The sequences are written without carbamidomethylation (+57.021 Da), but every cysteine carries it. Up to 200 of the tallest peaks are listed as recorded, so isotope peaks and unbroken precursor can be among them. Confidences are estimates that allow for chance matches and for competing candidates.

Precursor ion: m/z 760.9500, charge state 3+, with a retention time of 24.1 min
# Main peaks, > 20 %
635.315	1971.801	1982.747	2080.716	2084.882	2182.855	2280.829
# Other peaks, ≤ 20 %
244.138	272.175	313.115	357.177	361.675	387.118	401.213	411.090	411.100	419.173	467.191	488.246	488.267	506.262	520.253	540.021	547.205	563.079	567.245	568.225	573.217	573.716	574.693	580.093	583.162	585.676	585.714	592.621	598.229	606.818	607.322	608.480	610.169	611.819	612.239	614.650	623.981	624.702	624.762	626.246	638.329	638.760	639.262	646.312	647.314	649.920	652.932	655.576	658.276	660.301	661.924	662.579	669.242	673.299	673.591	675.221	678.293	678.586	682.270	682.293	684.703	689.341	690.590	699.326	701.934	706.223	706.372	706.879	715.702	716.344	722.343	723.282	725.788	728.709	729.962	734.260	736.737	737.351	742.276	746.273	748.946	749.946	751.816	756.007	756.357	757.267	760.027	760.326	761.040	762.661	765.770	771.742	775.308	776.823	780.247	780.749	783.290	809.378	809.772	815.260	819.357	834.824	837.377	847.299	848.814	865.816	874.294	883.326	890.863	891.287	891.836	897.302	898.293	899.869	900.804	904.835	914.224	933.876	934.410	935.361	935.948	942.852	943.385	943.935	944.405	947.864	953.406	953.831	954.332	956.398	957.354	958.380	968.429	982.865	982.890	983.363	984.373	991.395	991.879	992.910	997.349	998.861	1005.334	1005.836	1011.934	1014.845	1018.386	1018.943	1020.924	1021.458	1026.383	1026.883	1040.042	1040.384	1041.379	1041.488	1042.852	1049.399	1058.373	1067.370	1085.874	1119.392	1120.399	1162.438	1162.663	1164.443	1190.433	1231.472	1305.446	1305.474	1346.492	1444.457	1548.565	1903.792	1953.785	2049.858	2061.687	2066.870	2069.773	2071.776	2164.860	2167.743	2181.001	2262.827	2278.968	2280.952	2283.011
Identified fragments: 272.175 -> y2; 357.177 -> b4-H2O; 361.675 -> y6(2+); 401.213 -> y3; 488.246 -> y4; 573.217 -> b10-NH3(2+); 573.716 -> b10-NH3(2+) 13C; 635.315 -> y5; 646.312 -> b6; 647.314 -> b6 13C; 722.343 -> y6; 736.737 -> y12(2+); 771.742 -> b13-NH3(2+); 780.247 -> b13(2+); 780.749 -> b13(2+) 13C; 809.378 -> b7; 815.260 -> b14-NH3(2+); 819.357 -> y7-H2O; 837.377 -> y7; 891.836 -> b16-H3PO4(2+); 897.302 -> b15(2+); 904.835 -> y15-H3PO4(2+); 935.361 -> y8-NH3; 953.831 -> y15(2+); 954.332 -> y15(2+) 13C; 958.380 -> b8-H2O; 991.879 -> y17-H3PO4(2+); 997.349 -> y16(2+); 1005.334 -> b17(2+); 1005.836 -> b17(2+) 13C; 1119.392 -> y9; 1162.438 -> b10; 1190.433 -> y10; 1231.472 -> b11-H3PO4; 1305.474 -> y11; 1346.492 -> b12-H3PO4; 1444.457 -> b12; 1548.565 -> b14-H3PO4; 1982.747 -> y17-H3PO4; 2069.773 -> y18-H3PO4; 2080.716 -> y17; 2167.743 -> y18; 2280.829 -> precursor
Top hit: LSSSDRYS[+79.9663]DAS[+79.9663]DDSFSEPR
Posterior probability: 90%
Alternative assignments: LSSSDRY[+79.9663]SDAS[+79.9663]DDSFSEPR (confidence 5%)
The fragments leave the site open.
PTMs: phosphorylation on S8 and phosphorylation on S11; Calculated monoisotopic mass: 2279.8257 Da; Mass error: +1.1 ppm; Matched intensity: 35%; Species: Homo sapiens; Order taken from the database: D5-R6, S11-D12, P18-R19

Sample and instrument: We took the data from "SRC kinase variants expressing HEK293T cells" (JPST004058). In terms of species, the sample is from Homo sapiens. Enzyme: trypsin.